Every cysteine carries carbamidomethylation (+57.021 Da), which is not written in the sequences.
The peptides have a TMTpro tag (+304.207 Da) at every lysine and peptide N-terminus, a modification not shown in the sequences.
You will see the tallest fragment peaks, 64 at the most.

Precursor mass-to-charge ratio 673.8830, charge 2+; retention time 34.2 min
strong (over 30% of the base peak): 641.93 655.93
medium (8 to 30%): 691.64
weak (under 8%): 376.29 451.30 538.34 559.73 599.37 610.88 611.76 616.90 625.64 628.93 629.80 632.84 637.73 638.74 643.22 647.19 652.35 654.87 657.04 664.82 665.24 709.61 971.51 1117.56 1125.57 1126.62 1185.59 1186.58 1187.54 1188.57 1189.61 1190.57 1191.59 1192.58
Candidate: AGM(ox)QTSK [strong, 90%]
Molecular formula: C44[13C]14H101N11[15N]4O18S
Calculated monoisotopic mass: 1345.7521 Da
Mass error: -0.5 ppm
Matched intensity: 9%
Backbone bonds with an ion: 1 of 6
Measured neutral mass: 1345.751 Da
Order taken from the database: G2-K7
Annotation: 664.82 p-H2O²⁺ | 691.64 b4-NH3 | 971.51 y6

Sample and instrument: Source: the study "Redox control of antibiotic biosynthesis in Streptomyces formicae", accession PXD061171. Organism: Streptomyces formicae. The sample: material: whole-cell biomass; medium: SFM agar; time: 5 days growth. Digestion of the proteins employed trypsin. The peptide ions were fragmented by CID; the mass spectrometer was Orbitrap Eclipse. MS2 resolution: low (0.5 m/z tolerance).